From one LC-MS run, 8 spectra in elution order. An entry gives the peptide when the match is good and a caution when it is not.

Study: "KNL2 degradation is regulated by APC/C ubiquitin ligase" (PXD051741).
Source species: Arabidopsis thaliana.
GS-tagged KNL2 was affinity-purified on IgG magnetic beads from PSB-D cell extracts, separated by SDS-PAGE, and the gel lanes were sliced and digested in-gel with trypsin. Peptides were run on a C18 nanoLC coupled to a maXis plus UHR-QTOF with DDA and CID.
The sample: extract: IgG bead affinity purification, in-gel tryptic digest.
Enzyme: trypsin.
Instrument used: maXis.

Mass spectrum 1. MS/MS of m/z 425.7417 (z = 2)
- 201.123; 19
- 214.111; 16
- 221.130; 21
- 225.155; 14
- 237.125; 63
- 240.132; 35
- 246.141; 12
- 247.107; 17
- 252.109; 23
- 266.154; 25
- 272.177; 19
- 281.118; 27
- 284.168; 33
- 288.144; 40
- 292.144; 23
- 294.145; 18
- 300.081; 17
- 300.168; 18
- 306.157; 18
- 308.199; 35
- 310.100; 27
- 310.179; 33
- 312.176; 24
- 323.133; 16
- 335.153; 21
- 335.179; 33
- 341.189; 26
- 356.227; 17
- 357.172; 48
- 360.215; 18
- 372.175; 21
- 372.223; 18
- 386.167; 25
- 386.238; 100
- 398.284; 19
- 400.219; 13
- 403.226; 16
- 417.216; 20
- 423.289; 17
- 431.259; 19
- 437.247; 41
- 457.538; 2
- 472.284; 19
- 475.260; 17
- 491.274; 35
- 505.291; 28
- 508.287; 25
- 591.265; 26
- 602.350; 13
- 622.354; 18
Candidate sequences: no peptide assigned

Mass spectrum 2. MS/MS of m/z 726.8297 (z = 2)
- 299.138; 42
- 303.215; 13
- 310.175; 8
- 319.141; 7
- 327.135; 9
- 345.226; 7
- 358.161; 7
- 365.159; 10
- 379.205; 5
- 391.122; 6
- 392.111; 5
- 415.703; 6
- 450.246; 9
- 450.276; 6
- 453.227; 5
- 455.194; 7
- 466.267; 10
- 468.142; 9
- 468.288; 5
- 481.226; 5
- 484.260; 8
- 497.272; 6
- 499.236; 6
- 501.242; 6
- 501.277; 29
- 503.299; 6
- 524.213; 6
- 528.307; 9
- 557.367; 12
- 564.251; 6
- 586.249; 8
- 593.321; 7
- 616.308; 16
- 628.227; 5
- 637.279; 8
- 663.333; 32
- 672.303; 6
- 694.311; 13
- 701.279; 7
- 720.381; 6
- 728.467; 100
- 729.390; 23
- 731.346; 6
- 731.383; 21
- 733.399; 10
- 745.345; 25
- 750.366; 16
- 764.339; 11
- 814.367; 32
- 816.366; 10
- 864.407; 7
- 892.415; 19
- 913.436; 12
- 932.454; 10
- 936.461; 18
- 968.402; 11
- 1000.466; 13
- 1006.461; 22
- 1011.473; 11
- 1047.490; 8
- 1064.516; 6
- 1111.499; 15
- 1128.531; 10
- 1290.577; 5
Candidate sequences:
  GNFQNFEDPTQR: near certain
Peak annotations:
mz,ion
319.141,b(3)
501.277,y(4)
616.308,y(5)
745.345,y(6)
892.415,y(7)
1006.461,y(8)

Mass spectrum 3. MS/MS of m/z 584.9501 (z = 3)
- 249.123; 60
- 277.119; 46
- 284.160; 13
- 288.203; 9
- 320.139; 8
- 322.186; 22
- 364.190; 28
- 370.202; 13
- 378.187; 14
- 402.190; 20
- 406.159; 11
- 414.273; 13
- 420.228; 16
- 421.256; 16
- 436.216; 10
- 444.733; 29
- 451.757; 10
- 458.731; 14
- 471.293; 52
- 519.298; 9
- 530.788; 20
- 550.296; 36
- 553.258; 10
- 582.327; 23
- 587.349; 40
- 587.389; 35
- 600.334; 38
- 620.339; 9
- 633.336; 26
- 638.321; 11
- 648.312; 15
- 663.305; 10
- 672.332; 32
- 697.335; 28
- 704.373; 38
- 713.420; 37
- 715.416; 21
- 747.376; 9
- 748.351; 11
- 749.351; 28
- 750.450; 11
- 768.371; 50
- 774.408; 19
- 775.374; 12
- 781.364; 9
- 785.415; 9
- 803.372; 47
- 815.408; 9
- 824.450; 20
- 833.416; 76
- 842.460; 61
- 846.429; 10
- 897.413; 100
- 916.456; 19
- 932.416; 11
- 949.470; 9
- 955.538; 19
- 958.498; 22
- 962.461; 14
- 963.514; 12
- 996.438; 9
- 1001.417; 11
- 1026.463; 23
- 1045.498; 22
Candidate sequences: no reliable match

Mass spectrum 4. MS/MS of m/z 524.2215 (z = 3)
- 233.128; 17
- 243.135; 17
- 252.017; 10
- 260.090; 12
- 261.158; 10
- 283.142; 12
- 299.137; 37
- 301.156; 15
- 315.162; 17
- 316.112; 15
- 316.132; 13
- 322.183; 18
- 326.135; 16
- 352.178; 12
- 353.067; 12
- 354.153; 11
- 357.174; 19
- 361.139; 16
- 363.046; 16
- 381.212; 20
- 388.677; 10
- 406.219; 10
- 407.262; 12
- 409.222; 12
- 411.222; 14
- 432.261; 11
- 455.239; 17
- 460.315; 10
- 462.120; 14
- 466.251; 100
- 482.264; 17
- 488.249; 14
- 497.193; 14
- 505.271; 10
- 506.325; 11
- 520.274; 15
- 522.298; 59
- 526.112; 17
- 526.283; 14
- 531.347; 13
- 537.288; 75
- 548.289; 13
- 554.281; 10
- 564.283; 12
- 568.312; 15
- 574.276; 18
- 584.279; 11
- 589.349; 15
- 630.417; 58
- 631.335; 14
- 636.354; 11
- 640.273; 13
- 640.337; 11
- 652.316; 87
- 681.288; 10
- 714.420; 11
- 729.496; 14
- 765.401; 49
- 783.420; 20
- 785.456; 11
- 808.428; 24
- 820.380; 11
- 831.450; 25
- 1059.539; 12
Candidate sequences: no confident match

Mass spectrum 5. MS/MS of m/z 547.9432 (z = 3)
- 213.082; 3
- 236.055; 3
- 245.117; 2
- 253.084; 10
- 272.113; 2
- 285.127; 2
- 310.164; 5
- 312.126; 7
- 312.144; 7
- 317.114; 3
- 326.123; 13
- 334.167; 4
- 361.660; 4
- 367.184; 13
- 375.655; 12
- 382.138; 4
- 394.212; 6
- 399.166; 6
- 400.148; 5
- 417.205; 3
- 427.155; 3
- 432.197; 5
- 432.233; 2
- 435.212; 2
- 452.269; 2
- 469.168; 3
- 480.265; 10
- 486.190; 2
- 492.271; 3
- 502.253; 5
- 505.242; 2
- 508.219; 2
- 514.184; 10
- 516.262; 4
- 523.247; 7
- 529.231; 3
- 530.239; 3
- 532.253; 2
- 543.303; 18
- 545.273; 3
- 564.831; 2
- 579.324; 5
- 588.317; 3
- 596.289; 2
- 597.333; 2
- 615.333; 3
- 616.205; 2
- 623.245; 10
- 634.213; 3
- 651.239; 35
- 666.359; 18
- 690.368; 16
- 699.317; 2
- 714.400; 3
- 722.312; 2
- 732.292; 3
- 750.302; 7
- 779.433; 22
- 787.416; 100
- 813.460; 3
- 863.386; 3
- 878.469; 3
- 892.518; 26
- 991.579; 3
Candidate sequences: not identified

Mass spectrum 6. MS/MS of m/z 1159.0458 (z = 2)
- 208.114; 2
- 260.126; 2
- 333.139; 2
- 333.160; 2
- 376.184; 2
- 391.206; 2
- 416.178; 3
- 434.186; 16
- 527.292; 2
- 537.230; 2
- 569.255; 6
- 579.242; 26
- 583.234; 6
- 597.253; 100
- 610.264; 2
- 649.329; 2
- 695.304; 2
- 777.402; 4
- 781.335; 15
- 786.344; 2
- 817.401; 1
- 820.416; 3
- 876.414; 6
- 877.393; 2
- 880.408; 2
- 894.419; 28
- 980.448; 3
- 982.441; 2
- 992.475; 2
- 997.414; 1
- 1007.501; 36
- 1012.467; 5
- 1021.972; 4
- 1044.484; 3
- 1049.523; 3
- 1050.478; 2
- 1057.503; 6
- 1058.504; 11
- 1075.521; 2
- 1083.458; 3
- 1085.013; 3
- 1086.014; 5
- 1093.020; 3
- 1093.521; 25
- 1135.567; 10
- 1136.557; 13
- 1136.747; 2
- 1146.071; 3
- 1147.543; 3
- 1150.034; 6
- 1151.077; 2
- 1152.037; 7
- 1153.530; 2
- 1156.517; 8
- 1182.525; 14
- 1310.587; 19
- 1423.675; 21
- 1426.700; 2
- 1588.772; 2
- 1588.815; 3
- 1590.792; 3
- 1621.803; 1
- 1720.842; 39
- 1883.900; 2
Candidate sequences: no peptide assigned

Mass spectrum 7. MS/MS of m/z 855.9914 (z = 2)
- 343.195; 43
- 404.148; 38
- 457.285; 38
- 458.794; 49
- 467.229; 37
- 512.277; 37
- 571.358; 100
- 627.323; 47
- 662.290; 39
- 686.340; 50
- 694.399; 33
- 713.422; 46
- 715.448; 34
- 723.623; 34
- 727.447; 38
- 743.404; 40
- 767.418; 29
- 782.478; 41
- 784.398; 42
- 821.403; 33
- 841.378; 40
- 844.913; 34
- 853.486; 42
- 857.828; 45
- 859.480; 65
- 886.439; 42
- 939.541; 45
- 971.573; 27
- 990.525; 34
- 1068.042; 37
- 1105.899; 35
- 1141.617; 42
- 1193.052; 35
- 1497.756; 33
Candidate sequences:
  REGFIVRIIM[Oxidation]LYGK: toss-up
Peak annotations:
mz,ion
627.323,y(5)
713.422,y(12)^2
853.486,y(7)
971.573,b(8)

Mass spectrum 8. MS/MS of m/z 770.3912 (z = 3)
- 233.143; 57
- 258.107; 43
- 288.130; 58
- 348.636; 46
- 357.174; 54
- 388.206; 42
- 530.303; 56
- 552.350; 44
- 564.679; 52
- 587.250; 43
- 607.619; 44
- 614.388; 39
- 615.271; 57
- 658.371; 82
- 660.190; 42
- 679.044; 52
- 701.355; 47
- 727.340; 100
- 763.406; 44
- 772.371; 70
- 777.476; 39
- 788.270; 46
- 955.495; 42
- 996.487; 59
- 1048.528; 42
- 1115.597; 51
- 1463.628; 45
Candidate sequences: unidentified